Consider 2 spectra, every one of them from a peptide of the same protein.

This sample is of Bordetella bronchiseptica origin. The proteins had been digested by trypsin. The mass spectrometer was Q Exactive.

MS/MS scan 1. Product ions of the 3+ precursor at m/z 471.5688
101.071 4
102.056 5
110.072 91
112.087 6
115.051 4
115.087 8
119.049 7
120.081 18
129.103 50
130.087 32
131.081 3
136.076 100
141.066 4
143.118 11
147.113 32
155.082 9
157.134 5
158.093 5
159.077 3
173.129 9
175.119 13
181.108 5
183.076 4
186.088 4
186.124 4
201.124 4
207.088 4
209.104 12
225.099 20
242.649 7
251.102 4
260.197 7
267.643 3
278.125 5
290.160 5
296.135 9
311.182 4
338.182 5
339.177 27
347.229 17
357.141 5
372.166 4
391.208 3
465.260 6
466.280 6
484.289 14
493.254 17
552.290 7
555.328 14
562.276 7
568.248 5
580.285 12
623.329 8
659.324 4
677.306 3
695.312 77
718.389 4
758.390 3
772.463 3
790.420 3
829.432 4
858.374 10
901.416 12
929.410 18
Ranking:
  [-17.0265]-QARPGSDYAHSLK - 0.99
Fragment ions: 101.07 [Imm-Q], 110.07 [Imm-H], 112.09 [Imm-R-NH3], 129.10 [y1-H2O], 130.09 [y1-NH3], 136.08 [Imm-Y], 147.11 [y1], 155.08 [a2], 173.13 [internal-SL-CO], 181.11 [internal-AH-CO], 183.08 [b2], 201.12 [internal-SL], 207.09 [internal-HS-H2O], 209.10 [internal-AH], 225.10 [internal-HS], 242.65 [y4++], 260.20 [y2], 278.13 [internal-AHS-H2O], 296.14 [internal-AHS], 311.18 [a3], 338.18 [internal-HSL], 339.18 [b3], 347.23 [y3], 357.14 [internal-PGSD], 372.17 [internal-YAH], 465.26 [a5], 466.28 [y4-H2O], 484.29 [y4], 493.25 [b5], 552.29 [a6], 555.33 [y5], 562.28 [b6-H2O], 568.25 [b11-H2O++], 580.29 [b6], 677.31 [b7-H2O], 695.31 [b7], 718.39 [y6], 858.37 [b8], 901.42 [a9], 929.41 [b9]

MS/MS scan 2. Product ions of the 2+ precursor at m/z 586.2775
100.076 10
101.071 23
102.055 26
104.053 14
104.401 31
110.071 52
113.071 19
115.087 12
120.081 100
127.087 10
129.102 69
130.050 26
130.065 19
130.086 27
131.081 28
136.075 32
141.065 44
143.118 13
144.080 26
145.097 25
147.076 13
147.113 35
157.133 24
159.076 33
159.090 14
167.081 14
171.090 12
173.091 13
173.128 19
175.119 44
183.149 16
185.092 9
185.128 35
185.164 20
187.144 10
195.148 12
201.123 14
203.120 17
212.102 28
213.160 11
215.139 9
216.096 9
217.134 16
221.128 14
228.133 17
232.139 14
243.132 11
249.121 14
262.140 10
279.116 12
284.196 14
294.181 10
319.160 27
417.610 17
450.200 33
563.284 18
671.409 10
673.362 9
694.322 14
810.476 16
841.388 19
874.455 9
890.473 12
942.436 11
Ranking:
  GTATFMIMGDK - 0.99
Fragment ions: 104.05 [Imm-M], 120.08 [Imm-F], 129.10 [y1-H2O], 130.09 [y1-NH3], 131.08 [a2], 141.07 [b2-H2O], 147.11 [y1], 159.08 [b2], 212.10 [b3-H2O], 262.14 [y2], 319.16 [y3], 450.20 [y4], 563.28 [y5], 694.32 [y6], 841.39 [y7], 942.44 [y8]

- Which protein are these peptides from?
  Lipoyl synthase (lipA, Q7WR00).

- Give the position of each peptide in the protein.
  GTATFMIMGDK (95-105), QARPGSDYAHSLK (216-228).

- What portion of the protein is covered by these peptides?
  The protein has 333 residues and they cover 24 of them (7%).